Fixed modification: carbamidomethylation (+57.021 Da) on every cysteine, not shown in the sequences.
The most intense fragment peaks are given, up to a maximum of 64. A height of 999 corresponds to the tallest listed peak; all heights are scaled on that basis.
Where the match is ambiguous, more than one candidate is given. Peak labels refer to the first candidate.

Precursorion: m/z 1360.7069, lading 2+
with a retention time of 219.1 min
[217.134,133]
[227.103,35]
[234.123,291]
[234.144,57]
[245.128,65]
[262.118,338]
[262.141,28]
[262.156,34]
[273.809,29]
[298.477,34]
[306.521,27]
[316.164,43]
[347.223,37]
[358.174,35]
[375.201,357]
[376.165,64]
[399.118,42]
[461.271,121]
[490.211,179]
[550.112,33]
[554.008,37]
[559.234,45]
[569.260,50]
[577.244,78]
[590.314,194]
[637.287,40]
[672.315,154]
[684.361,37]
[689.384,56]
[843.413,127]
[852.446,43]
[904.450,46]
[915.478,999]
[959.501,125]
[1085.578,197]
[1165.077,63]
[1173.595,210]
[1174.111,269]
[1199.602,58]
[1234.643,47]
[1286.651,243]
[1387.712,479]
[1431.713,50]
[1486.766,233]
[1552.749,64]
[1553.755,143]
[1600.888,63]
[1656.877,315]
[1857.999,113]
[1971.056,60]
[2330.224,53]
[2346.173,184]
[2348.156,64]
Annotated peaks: 217.134 is int(PF-28), 227.103 is int(PE), 234.123 is a2, 234.144 is y2, 245.128 is int(PF), 262.118 is b2, 347.223 is y3, 358.174 is b3-17, 375.201 is b3, 376.165 is int(PFM), 461.271 is y4, 490.211 is int(PFMN), 577.244 is int(PFMNS), 590.314 is y5, 689.384 is y6, 915.478 is y8, 1085.578 is y10, 1165.077 is y22-17^2+, 1173.595 is y22^2+, 1234.643 is b11, 1286.651 is y12, 1387.712 is y13, 1486.766 is y14, 1656.877 is y16, 1971.056 is y19, 2346.173 is y22
Best hit: NFIPFMNSLGLVTSNGLPEVENLSK (0.99)
Elemental formula: C122H194N30O38S; Calculated mass: 2719.3891 Da; Precursor mass error: +3.7 ppm; Source protein: Retinoblastoma-associated protein (RB1, P06400); Protein's organism: Homo sapiens; Observed mass: 2719.399 Da; Residues whose order the peaks leave open: N1-F2, P4-M6, N7-L9, G10-L11, S14-N15, G16-L17, P18-E19, S24-K25

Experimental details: Sample origin: Homo sapiens. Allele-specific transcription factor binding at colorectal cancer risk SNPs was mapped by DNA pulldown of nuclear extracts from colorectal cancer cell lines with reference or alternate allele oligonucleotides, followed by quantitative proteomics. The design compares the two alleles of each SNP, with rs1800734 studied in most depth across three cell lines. Recorded for this sample: strain: LoVo. For digestion, trypsin was used. Which fragmentation method? HCD.